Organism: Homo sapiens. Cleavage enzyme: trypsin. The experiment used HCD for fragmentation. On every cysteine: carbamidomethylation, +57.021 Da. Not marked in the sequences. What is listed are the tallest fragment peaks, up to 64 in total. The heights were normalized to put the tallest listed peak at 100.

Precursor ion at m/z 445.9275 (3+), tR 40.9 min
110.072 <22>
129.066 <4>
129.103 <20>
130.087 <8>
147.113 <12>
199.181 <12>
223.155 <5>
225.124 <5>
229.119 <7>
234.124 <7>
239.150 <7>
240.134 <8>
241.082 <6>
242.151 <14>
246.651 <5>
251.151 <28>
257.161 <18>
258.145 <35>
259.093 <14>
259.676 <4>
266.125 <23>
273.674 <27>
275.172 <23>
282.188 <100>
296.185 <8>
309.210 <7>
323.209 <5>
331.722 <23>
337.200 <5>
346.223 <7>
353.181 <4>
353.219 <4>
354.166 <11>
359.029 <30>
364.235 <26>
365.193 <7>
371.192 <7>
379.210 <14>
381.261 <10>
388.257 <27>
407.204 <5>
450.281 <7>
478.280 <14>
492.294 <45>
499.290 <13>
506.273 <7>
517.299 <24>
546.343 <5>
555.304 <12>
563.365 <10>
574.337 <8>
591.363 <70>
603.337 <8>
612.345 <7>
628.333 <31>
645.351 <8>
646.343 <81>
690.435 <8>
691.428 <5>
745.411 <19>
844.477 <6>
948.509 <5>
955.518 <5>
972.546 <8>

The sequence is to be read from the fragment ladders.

The precursor is at m/z 445.9275, its charge is 3+, and its neutral mass is 1334.761 Da.

Starting from water plus a proton (19.018), the y series reads from the C-terminus:
y1 147.113: +128.095 = K
y2 275.172: +128.059 = Q
y3 388.257: +113.085 = L/I
y4 517.299: +129.042 = a mass that would fit E
y5 646.343: +129.044 = E
y6 745.411: +99.068 = V
y7 844.477: +99.066 = V
y8 972.546: +128.069 = Q
How far from the last y ion to MH+? 363.22 = unidentified residues

b ions: N-terminus first, starting mass one proton (1.007):
b? 364.235: +363.228 = unidentified residues
b? 492.294: +128.059 = Q
b? 591.363: +99.069 = V
b? 690.435: +99.072 = V
b? 948.509: +258.074 = a mass that would fit E + E
Remaining mass between the last b ion and MH+ - H2O: 369.25 = unidentified residues

Sequence with mass gaps: [363.228]QVVE[129.042]LQK. Mass does not tell L from I, so L stands for either.

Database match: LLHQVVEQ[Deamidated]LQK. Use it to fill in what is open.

363.228 Da is LLH, whose residues add up to 363.227.
129.042 Da is Q[Deamidated], whose residues add up to 129.043.
Calculated mass 1334.756 Da; observed 1334.761 Da.

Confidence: 0.99
Peak labels:
646.343	y5
591.363	b5
492.294	b4
258.145	y2-NH3
628.333	y5-H2O
251.151	internal LH
388.257	y3
364.235	b3
517.299	y4
266.125	internal HQ
275.172	y2
110.072	immonium H
129.103	y1-H2O
745.411	y6
257.161	y2-H2O
379.210	internal LHQ
259.093	internal EQ[Deamidated]
478.280	internal LHQV
242.151	internal LQ
499.290	y4-H2O
147.113	y1
555.304	y9²⁺
199.181	a2
563.365	a5
603.337	y10-NH3²⁺
574.337	b5-NH3
690.435	b6
130.087	y1-NH3
972.546	y8
296.185	b5²⁺
365.193	internal HQV
346.223	b3-H2O
371.192	internal Q[Deamidated]LQ
229.119	internal VE
844.477	y7
241.082	internal EQ[Deamidated]-H2O
223.155	internal LH-CO
246.651	b4²⁺
955.518	y8-NH3
948.509	b8